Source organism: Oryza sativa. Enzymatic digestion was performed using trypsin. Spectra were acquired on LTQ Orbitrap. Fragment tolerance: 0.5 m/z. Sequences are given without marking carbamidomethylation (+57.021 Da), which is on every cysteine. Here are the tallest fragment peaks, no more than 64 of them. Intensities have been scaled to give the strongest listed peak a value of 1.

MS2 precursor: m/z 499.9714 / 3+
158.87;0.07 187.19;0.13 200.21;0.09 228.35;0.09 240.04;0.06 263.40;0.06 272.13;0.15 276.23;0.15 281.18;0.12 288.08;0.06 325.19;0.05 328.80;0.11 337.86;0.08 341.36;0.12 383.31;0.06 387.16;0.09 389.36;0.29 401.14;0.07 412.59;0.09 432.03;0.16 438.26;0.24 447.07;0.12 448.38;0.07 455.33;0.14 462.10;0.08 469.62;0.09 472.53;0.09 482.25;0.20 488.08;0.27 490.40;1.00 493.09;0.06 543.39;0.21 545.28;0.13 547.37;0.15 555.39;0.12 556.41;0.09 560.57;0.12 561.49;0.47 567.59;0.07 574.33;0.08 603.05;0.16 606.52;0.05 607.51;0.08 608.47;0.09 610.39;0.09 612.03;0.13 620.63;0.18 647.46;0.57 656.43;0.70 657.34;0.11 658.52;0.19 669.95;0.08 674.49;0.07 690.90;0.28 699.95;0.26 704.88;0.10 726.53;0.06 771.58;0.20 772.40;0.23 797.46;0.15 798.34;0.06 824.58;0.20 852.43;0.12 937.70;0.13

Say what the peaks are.
276.23 y2+ +TR, 389.36 y3+ +L, 490.40 y4+ +T, 561.49 y5+ +A, 674.49 y6+ +I, 337.86 y6++, 656.43 y12++, 699.95 y13++ +S, 187.19 b2+ +VS, 824.58 b8+, 937.70 b9+ +I, 469.62 b9++, 555.39 b11++ +AT, 543.39 y5-H2O+, 647.46 y12-H2O++, 603.05 b12-H2O++, 387.16 b4+ or y7++, 612.03 b12++ or y11-H2O++

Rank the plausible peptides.
VSAELKPVIATLTR (prob. 0.99)

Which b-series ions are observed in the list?
b2, b8, b9 and b11.

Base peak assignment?
Assignment for m/z 490.40: y4+, i.e. the last 4 residues (TLTR), charge 1+.

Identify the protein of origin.
Os07g0657200 protein (Os07g0657200, Q0D3Z9), residues 1019 to 1032 (other genes whose proteins hold it: 2).

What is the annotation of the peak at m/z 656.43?
m/z 656.43 is labelled y12++, which refers to the last 12 residues (AELKPVIATLTR), charge 2+.